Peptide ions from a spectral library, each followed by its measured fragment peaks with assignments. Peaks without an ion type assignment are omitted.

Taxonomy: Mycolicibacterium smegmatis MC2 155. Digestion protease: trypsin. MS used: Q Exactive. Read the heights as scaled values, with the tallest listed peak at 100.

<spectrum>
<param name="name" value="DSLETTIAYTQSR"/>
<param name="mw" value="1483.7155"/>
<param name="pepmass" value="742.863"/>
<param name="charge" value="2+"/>
<mz>112.087 136.076 158.092 175.071 175.119 185.055 203.066 262.150 298.140 316.151 373.182 390.208 445.192 491.258 654.319 725.356 838.440 939.489 1040.535 1169.577</mz>
<intensity>9.7 24.2 22.2 13.2 78.1 8.6 17.7 11.6 45.4 12.6 8.6 9.7 10.6 23.9 44.9 100.0 44.1 38.3 53.7 20.8</intensity>
<label>"immonium R-NH3" "immonium Y" "y(1)-NH3" "a(2)" "y(1)" "b(2)-H2O" "b(2)" "y(2)" "b(3)-H2O" "b(3)" "y(3)-NH3" "y(3)" "b(4)" "y(4)" "y(5)" "y(6)" "y(7)" "y(8)" "y(9)" "y(10)"</label>
</spectrum>
Assignment confidence: very strong

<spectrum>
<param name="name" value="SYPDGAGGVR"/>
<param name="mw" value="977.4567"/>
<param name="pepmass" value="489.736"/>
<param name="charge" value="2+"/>
<mz>70.066 72.081 101.071 129.066 136.076 158.092 175.119 185.092 213.086 223.107 251.101 270.108 364.687 388.231 516.289 631.314 728.369</mz>
<intensity>100.0 24.0 3.6 2.9 18.9 3.4 12.8 13.0 10.5 66.8 2.8 5.9 20.8 6.7 41.0 34.4 27.4</intensity>
<label>"immonium P" "immonium V" "int(GA-CO)" "int(GA)" "immonium Y" "y(1)-NH3" "y(1)" "int(PD-CO)" "int(PD)" "a(2)" "b(2)" "int(PDG)" "y(8)^2+" "y(4)" "y(6)" "y(7)" "y(8)"</label>
</spectrum>
Assignment confidence: very strong